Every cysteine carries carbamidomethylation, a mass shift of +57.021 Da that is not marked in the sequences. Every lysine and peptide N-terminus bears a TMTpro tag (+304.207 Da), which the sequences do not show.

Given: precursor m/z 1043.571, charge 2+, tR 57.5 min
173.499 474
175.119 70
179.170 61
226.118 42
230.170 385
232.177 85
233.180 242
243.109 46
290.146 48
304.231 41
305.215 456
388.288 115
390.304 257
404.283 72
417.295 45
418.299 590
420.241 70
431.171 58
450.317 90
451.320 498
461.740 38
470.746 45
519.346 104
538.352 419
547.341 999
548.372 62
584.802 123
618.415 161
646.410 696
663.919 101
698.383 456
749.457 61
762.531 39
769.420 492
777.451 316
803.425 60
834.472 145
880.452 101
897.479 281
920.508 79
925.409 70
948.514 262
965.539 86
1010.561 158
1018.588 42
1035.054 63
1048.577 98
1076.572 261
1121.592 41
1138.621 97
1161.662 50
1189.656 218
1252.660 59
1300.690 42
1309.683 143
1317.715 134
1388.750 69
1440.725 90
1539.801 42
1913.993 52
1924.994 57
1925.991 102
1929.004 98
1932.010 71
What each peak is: y1 at 451.320, y2 at 538.352, y3 at 698.383, y4 at 769.420, y5 at 897.479, y6 at 1010.561, y7 at 1138.621, y8 at 1252.660, y9 at 1309.683, y10 at 1440.725, y11 at 1539.801, b1 at 418.299, b2 at 547.341, b3 at 646.410, b4 at 777.451, b5 at 834.472, b6 at 948.514, b7 at 1076.572, b8 at 1189.656, b9 at 1317.715, b10 at 1388.750, y5-NH3 at 880.452, y7-NH3 at 1121.592, b9-NH3 at 1300.690, a1 at 390.304, a2 at 519.346, a3 at 618.415, a4 at 749.457, a7 at 1048.577, a8 at 1161.662, prec-NH3++ at 1035.054, int NQ at 243.109, int MGNQ at 431.171, tag ion at 305.215
Leading candidate: LEVMGNQLQACSK, 99%
Modified residues: only the fixed ones; Formula: C76[13C]14H154N20[15N]4O27S2; Theoretical neutral mass: 2085.1208 Da; Intensity explained: 73%; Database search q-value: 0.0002; Taxon: Rattus norvegicus; Measured neutral mass: 2085.127 Da

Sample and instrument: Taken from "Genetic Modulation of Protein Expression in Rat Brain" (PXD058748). The sample derives from Rattus norvegicus. The sample: material: whole brain. The digestion used trypsin. Instrument: Orbitrap Fusion; fragmentation: HCD.